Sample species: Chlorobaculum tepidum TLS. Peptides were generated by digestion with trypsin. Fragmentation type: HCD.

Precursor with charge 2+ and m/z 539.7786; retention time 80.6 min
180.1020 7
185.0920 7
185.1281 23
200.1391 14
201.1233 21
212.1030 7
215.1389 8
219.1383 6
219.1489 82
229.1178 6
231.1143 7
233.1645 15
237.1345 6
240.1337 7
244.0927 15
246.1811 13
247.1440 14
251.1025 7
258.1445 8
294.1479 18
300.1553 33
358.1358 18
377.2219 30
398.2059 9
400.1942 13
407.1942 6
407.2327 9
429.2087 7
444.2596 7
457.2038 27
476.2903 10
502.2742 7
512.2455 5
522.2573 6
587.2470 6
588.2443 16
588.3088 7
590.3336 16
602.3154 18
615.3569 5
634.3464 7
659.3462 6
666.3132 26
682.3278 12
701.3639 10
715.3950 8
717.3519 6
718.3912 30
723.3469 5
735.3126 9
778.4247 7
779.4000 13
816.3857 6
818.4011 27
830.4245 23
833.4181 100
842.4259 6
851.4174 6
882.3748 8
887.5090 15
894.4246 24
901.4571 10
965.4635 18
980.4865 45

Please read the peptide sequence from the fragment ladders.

Precursor neutral mass is 1077.543 Da (m/z 539.7786, charge state 2+).

In the y series, reading runs from the C-terminus and begins at water plus a proton (19.018):
y2 294.1479: +275.1301 = maybe F + Q, or K + M(+15.99); order not shown
y3 407.2327: +113.0848 = L/I
y4 522.2573: +115.0246 = D
y6 666.3132: +144.0559 = maybe G + S; order not shown
y7 779.4000: +113.0868 = L/I
y8 894.4246: +115.0246 = D
y9 965.4635: +71.0389 = A
Remaining mass between the last y ion and MH+: 113.09 = L/I

b ladder from the N-terminus, baseline proton = 1.007:
b2 185.1281: +184.1208 = maybe A + L/I; order not shown
b3 300.1553: +115.0272 = D

These steps get as far as LADL[gap 144.0559]DL[gap 275.1301], leaving the gaps open. Any L could be I.

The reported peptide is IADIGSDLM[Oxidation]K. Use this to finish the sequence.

144.0559 Da is GS, whose residues add up to 144.053.
275.1301 Da is M[Oxidation]K, whose residues add up to 275.130.
Calculated mass 1077.538 Da; observed 1077.543 Da.

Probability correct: 99%
Ion assignments: b2 185.1281; y2 294.1479; b3 300.1553; y3 407.2327; y4 522.2573; y6-CH4SO 602.3154; y6 666.3132; y7-CH4SO 715.3950; y7 779.4000; y8-CH4SO 830.4245; y8 894.4246; y9-CH4SO 901.4571; y9 965.4635
Probable second peptide in the scan: VFDQNVMVK [z=2] - y2 246.1811; b2 247.1440; y3 377.2219; y4 476.2903; y5 590.3336; y6 718.3912; y7 833.4181; y8 980.4865